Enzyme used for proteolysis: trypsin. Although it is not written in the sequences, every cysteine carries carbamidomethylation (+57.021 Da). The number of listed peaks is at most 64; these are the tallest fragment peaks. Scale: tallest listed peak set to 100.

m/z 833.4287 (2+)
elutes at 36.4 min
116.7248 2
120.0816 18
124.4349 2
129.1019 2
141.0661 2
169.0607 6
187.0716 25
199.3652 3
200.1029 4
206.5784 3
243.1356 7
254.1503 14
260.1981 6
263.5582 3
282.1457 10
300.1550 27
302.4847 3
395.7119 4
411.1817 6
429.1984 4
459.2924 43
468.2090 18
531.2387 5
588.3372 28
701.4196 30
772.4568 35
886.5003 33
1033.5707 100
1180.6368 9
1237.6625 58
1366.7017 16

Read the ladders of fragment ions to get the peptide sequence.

The uncharged mass of the precursor at m/z 833.4287 (2+) is 1664.843 Da.

The y ladder begins at 19.018 (water plus a proton) and is read from the C-terminus:
y2 260.1981: +241.1803 = a gap that could be K + L/I
y4 459.2924: +199.0943 = a gap that could be A + Q
y5 588.3372: +129.0448 = E
y6 701.4196: +113.0824 = L/I
y7 772.4568: +71.0372 = A
y8 886.5003: +114.0435 = N
y9 1033.5707: +147.0704 = F
y10 1180.6368: +147.0661 = F
y11 1237.6625: +57.0257 = G
y12 1366.7017: +129.0392 = E
The gap from the last y ion to the whole peptide (MH+) is 299.15, which corresponds to a gap that could be L/I + W

b series read N-terminus first; origin at a proton (1.007):
b 187.0716: +186.0643 = a gap that could be W, or A + D, or E + G
b 300.1550: +113.0834 = L/I
b 429.1984: +129.0434 = E

The steps fix <186.0643>LEGFFNALE<199.0943><241.1803>, where a mass stands for residues that they leave open. Leu and Ile weigh the same, so both are written L.

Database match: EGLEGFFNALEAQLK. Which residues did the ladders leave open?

186.0643 Da is EG, whose residues add up to 186.064.
199.0943 Da is AQ, whose residues add up to 199.096.
241.1803 Da is LK, whose residues add up to 241.179.
The peptide's calculated mass is 1664.841 Da.

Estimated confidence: high, 99%
What each peak is: 260.1981 = y(2) | 459.2924 = y(4) | 588.3372 = y(5) | 701.4196 = y(6) | 772.4568 = y(7) | 886.5003 = y(8) | 1033.5707 = y(9) | 1180.6368 = y(10) | 1237.6625 = y(11) | 1366.7017 = y(12) | 187.0716 = b(2) | 300.1550 = b(3) | 429.1984 = b(4) | 129.1019 = y(1)-H2O | 169.0607 = b(2)-H2O | 282.1457 = b(3)-H2O | 468.2090 = b(5)-H2O | 200.1029 = int. AQ | 243.1356 = int. LE | 120.0816 = imm F